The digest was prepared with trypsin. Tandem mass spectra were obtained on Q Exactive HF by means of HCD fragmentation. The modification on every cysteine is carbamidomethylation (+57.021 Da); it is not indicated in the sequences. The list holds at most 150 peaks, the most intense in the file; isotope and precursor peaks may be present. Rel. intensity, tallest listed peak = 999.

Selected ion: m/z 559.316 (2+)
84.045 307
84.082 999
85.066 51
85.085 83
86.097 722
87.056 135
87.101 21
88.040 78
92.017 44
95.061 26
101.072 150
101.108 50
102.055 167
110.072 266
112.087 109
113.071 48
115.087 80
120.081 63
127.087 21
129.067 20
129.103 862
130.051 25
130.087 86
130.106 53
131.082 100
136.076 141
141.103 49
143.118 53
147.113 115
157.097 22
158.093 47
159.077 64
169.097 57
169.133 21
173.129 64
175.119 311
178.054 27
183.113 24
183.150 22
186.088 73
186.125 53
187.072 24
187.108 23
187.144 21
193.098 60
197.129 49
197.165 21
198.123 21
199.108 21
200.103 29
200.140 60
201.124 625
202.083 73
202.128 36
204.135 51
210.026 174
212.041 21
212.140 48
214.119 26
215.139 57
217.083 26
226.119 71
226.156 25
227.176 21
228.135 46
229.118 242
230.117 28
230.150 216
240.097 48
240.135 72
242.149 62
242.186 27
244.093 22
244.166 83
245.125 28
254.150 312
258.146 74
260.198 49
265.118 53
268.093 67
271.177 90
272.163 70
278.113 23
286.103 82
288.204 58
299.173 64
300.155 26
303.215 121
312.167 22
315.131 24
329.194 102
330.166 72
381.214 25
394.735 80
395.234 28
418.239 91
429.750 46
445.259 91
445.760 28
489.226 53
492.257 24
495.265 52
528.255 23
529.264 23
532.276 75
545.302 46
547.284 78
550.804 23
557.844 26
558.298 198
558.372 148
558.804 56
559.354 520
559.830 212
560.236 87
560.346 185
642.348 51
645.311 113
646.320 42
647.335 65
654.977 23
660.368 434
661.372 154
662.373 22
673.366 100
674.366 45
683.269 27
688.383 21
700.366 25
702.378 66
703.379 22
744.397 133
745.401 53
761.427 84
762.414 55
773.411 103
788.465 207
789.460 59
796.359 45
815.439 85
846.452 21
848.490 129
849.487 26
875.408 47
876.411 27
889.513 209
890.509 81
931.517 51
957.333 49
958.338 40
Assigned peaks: 84.082 imm(K-NH3), 129.103 y1-H2O, 86.097 imm(L/I), 201.124 a2, 660.368 y5, 84.045 imm(E-H2O), 229.118 b2, 889.513 y7, 788.465 y6, 102.055 imm(E), 661.372 y5 isotope, 303.215 y2, 147.113 y1, 112.087 imm(R-NH3), 418.239 y3, 445.259 y7^2, 130.087 y1-NH3, 85.085 imm(K-NH3) isotope, 890.509 y7 isotope, 394.735 y6^2, 88.040 a1, 547.284 y4, 330.166 b3, 130.106 y1-H2O isotope, 101.108 imm(K), 202.128 a2 isotope, 445.760 y7^2 isotope, 395.234 y6^2 isotope, 550.804 precursor-NH3^2, 662.373 y5 2nd isotope, 87.101 imm(L/I) isotope
Assignment: DITKLEDRK
Conf.: 0.99
Molecular formula: C47H84N14O17
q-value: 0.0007
Measured neutral mass: 1116.617 Da